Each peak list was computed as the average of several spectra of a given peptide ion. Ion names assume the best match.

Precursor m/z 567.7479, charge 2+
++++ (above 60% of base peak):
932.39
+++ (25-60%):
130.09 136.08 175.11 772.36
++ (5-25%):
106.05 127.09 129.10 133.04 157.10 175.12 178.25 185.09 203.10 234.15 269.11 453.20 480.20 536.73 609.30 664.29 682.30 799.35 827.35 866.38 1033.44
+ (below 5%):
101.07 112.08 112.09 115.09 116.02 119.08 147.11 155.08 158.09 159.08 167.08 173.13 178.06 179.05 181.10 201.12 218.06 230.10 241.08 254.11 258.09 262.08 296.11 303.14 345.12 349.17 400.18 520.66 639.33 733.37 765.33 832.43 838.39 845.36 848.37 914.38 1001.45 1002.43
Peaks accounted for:
106.05 y1
112.09 imm. R-NH3
133.04 imm. C(cam)
136.08 imm. Y
175.11 a2
185.09 b2-H2O
203.10 b2
262.08 TC(cam) internal
269.11 y2
345.12 b3-H2O
453.20 y4
480.20 C(cam)YR internal
609.30 y5
664.29 b5-H2O
682.30 b5
772.36 y6
838.39 a7
848.37 b7-H2O
866.38 b7
914.38 y7-H2O
932.39 y7
1033.44 y8
Peptide: TTC(cam)YRPSYS (almost certain)
Formula: C48H71N13O17S | Theoretical neutral mass: 1133.4812 Da | Cleavages seen: 7 of 8

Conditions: This one is from Homo sapiens. MS/MS fragmentation: HCD.